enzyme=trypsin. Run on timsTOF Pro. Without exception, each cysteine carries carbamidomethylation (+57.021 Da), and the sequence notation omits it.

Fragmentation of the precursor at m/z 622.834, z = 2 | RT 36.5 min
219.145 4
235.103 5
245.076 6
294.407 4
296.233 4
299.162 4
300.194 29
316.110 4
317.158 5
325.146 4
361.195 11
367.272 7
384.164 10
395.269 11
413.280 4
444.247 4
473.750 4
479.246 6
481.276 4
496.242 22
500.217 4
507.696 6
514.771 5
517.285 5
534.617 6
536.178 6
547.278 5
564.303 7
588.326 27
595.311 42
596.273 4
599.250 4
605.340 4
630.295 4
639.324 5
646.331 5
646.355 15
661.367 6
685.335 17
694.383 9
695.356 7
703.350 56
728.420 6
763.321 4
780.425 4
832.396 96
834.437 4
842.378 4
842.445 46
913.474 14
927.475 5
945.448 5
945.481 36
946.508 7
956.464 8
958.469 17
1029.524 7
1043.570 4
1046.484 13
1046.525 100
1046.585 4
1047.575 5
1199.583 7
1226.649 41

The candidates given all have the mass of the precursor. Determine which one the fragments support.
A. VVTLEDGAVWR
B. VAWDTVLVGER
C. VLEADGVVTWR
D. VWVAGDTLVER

Answer: A
b and y ions that find a matching peak: 8 for A, 0 for B, 1 for C and 1 for D.

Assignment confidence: 0.99
Explained peaks: 245.076 (ED internal) | 300.194 (b3) | 361.195 (y2) | 395.269 (b4-H2O) | 413.280 (b4) | 514.771 (y9-H2O++) | 564.303 (y10-H2O++) | 588.326 (y5) | 639.324 (b6-H2O) | 685.335 (y6-H2O) | 703.350 (y6) | 832.396 (y7) | 927.475 (y8-H2O) | 945.481 (y8) | 1046.525 (y9)